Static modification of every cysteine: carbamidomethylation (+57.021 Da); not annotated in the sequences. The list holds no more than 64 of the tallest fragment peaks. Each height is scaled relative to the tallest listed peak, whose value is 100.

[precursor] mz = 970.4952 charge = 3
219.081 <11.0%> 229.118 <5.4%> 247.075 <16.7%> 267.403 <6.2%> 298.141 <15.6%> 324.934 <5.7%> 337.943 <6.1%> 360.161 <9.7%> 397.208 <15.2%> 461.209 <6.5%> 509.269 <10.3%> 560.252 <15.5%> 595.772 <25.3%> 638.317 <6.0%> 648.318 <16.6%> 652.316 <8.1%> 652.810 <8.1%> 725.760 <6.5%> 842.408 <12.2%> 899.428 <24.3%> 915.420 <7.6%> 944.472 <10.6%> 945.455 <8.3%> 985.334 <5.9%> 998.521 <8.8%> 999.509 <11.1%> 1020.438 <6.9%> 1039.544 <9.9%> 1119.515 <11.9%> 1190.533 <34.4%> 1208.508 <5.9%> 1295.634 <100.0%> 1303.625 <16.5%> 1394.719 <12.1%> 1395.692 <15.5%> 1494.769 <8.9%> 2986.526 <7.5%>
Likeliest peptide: N(deam)MITGTSQADVALLVVPAEVGGFEGAFSK
Match probability: 0.90
Close rivals: n/a
Modified residues: deamidation on N1
Chemical formula: C129H205N31O43S
Intensity explained: 62%
Bond coverage: 12 of 28
Neutral mass: 2908.464 Da
Order taken from the database: N1-M2, G5-D10, L14-V16, P17-V20, G22-F23, G25-K29
Peak labels:
219.081: a_2
229.118: int. EV
247.075: b_2
298.141: int. PAE
360.161: b_3
397.208: int. VPAE
461.209: b_4
509.269: y_5
638.317: y_6
648.318: y_13++
842.408: y_8
899.428: y_9
1020.438: b_10
1119.515: b_11
1190.533: b_12
1295.634: y_13
1303.625: b_13

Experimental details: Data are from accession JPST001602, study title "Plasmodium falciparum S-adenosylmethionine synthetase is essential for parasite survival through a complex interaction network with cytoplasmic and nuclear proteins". Sample conditions: organism: Plasmodium falciparum; strain: NF54; extract: streptavidin pull-down of biotinylated proteins; method: nanoLC-MS/MS Orbitrap Exploris 480 DDA positive mode. Protease for the digest: trypsin. For these spectra the fragmentation method was HCD.